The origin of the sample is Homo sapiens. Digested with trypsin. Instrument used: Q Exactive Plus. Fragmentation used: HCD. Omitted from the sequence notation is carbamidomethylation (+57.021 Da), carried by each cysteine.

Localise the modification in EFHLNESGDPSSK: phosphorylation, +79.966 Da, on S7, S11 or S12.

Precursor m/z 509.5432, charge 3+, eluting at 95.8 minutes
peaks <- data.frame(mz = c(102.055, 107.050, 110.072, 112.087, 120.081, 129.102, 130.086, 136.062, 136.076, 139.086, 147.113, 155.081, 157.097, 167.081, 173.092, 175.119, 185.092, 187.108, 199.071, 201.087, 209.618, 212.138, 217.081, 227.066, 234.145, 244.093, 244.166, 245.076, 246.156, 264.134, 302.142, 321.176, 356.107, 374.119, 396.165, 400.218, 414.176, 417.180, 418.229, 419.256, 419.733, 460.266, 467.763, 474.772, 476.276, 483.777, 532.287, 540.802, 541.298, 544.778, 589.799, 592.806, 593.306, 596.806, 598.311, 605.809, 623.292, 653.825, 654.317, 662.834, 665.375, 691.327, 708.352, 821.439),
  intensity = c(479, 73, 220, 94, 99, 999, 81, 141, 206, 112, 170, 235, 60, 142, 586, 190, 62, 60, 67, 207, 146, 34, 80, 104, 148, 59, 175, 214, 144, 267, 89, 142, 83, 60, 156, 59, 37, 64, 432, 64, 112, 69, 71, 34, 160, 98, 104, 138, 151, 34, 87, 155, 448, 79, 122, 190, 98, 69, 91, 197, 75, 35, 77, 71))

There is a fit between y4++ at 209.618, y3 at 321.176 and y4 at 418.229 and S7, and none between y4++ at 209.618, y3 at 321.176 and y4 at 418.229 and S11. The modification must be on S7, not on S12, to fit y4++ at 209.618, y2 at 234.145 and y4 at 418.229. S7 bears the modification, and the peptide is EFHLNES[Phospho]GDPSSK.

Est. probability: 99%
Fragment assignments:
- a1, 102.055
- immonium H, 110.072
- immonium F, 120.081
- y1-H2O, 129.102
- y1-NH3, 130.086
- y1, 147.113
- y4++, 209.618
- y2, 234.145
- b4++, 264.134
- y3, 321.176
- b3-H2O, 396.165
- y4-H2O, 400.218
- b3, 414.176
- y4, 418.229
- b5-H2O, 623.292